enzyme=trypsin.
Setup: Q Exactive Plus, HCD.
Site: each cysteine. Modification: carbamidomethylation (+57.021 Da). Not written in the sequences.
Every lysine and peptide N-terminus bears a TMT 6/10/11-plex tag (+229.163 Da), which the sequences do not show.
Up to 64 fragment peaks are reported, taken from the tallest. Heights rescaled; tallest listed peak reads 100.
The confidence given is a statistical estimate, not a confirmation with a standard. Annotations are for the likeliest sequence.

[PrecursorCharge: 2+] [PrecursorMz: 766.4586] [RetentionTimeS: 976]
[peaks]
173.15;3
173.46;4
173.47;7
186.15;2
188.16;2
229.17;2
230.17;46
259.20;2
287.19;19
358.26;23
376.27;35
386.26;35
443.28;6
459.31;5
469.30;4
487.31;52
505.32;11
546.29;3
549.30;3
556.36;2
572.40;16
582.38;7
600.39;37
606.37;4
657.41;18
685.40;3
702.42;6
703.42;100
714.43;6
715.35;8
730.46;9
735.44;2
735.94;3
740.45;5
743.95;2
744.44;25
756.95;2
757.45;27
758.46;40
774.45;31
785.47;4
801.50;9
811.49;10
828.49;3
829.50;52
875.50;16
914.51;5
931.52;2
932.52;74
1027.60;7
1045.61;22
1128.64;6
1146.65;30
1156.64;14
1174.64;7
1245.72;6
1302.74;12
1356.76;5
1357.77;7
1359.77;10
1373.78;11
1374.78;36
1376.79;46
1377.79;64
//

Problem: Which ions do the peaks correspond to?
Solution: 230.17 -> whole tag; 259.20 -> a1; 287.19 -> b1; 358.26 -> a2; 376.27 -> y1; 386.26 -> b2; 459.31 -> a3; 469.30 -> b3-H2O; 487.31 -> b3; 505.32 -> y2; 572.40 -> a4; 582.38 -> b4-H2O; 600.39 -> b4; 606.37 -> y3; 657.41 -> b5; 685.40 -> y4-H2O; 703.42 -> y4; 730.46 -> a6; 740.45 -> b6-H2O; 757.45 -> parent-H2O^2; 758.46 -> b6; 774.45 -> y5; 801.50 -> a7; 811.49 -> b7-H2O; 829.50 -> b7; 875.50 -> y6; 914.51 -> y7-H2O; 932.52 -> y7; 1027.60 -> b9; 1045.61 -> y8; 1128.64 -> y9-H2O; 1146.65 -> y9; 1156.64 -> b10; 1245.72 -> y10

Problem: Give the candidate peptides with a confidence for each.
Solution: GVTIGTAPTEK, 0.99